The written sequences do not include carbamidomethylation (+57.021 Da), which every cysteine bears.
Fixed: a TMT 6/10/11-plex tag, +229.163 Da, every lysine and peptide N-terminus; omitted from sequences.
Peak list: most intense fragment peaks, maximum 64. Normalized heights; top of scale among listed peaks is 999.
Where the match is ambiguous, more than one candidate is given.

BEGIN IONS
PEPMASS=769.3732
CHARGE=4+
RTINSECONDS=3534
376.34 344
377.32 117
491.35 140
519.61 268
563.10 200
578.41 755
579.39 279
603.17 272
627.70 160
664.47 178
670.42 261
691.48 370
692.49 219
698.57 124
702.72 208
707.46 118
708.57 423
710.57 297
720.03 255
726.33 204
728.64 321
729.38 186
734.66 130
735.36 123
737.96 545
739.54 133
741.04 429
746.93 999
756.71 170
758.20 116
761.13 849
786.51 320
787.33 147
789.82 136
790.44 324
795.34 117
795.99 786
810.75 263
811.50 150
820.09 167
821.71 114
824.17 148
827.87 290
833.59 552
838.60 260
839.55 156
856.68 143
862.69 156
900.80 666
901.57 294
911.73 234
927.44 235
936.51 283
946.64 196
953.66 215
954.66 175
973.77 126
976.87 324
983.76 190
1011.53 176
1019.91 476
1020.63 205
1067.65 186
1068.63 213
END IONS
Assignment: AETPSANHSESDSLSQHNDFLSDK
Match confidence: almost certain
Other possibilities: none
Modified residues: only the fixed ones
Chemical formula: C123[13C]8H202N34[15N]2O49
Cleavages seen: 12 of 23
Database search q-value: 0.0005
Protein's organism: Homo sapiens
Precursor neutral mass: 3073.464 Da
Order taken from the database: A1-A6, N7-H8, S9-E10, S11-D12, S13-L14, S15-H17
Fragment assignments: 376.34 = y1; 377.32 = y1 isotope; 491.35 = y2; 578.41 = y3; 579.39 = y3 isotope; 691.48 = y4; 692.49 = y4 isotope; 710.57 = y10^2; 728.64 = b12^2; 786.51 = b6; 787.33 = b6 isotope; 838.60 = y5; 839.55 = y5 isotope; 900.80 = b23^3; 911.73 = y14^2; 953.66 = y6; 1019.91 = y16^2; 1067.65 = y7

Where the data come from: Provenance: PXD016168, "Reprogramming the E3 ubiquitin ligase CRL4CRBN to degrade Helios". The sample originates from Homo sapiens. Conditions of this sample: run type: fraction series; strain: Jurkat; material: cells; health: T-cell acute lymphoblastic leukemia cell line; time: 4 hours; tmt channels: vehicle (DMSO) x3, ALV1 1 µM, ALV2 1 µM; fraction: 18. The peptides result from digestion with trypsin. Peptides were fragmented with CID and the spectra were recorded on Orbitrap Fusion Lumos. Fragment tolerance: 0.5 m/z.